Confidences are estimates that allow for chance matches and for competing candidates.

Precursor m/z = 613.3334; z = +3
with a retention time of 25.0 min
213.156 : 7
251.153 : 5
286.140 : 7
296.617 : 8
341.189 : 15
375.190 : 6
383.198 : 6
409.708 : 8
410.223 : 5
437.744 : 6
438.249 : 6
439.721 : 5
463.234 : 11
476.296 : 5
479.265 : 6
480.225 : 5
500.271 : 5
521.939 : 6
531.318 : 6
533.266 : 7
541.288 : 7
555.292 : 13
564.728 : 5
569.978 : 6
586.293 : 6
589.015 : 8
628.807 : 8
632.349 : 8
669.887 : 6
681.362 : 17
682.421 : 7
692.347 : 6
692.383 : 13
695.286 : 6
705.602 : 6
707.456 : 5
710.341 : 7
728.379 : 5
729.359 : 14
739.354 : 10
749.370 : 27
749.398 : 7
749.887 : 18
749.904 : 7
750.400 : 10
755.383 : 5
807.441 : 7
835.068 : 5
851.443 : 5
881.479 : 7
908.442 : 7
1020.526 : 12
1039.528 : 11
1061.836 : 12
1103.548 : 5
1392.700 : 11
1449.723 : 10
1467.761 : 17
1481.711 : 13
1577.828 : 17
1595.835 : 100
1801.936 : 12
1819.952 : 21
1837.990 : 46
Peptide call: NKPHLN[Deamidated]IGTIGHVDHGK (more likely than not, 80%) or NKPHLNIGTIGHVDHGK selected as M+1 (less likely, 10%)
The 1 Da shift has two readings: isotope or deamidation.
Marked peaks, taking the likeliest candidate:
N[Deamidated]IG internal	286.140
y3	341.189
y7^2	375.190
PHLN[Deamidated] internal	463.234
KPHL internal	476.296
HLN[Deamidated]I internal	479.265
y5	555.292
y13^2	681.362
y6	692.347
y7	749.370
b14^2	749.398
y14^2	749.887
b14^2+i	749.904
b14^2+2i	750.400
y10	1020.526
y15-18	1577.828
y15	1595.835

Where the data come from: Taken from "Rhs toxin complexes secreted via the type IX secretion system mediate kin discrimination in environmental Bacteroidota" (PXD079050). The sample analysed here came from Chryseobacterium nematophagum. Peptides were generated by digestion with trypsin. Spectra from timsTOF HT.